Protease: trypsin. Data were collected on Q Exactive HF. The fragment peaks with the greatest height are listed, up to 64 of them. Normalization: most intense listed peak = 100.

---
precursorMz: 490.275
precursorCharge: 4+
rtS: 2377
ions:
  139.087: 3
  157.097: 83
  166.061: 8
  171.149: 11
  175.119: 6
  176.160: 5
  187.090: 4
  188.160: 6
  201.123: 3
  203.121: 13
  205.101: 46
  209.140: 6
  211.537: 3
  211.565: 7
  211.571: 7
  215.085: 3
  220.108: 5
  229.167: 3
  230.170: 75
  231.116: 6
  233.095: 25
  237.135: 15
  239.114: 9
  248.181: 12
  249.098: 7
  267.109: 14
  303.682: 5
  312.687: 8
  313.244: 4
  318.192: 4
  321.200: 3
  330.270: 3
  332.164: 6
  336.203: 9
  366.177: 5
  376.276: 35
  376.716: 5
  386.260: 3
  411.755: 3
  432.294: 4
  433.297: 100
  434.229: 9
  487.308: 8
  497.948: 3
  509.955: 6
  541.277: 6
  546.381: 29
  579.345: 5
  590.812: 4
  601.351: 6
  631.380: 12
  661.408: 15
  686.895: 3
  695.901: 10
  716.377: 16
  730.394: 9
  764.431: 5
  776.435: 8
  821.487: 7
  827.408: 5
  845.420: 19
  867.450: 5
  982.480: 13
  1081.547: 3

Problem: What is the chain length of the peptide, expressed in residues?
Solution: Its length is 13 residues.

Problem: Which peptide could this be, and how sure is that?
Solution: TMVVHEK(+229.16)QDDLGK(+229.16)
Estimated probability: 0.99

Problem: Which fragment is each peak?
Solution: a2 at 205.101 | b2-H2O at 215.085 | cleaved tag at 230.170 | b2 at 233.095 | b3 at 332.164 | int VVH at 336.203 | int VHE at 366.177 | y1 at 376.276 | y2 at 433.297 | y9³⁺ at 509.955 | y3 at 546.381 | int K(+229.16)QD at 601.351 | y7²⁺ at 631.380 | y4 at 661.408 | y8-H2O²⁺ at 686.895 | y8²⁺ at 695.901 | int K(+229.16)QDD at 716.377 | int EK(+229.16)QD at 730.394 | y9²⁺ at 764.431 | y5 at 776.435

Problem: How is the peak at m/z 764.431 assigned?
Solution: Assignment for m/z 764.431: y9²⁺, i.e. the last 9 residues (HEKQDDLGK), charge 2+.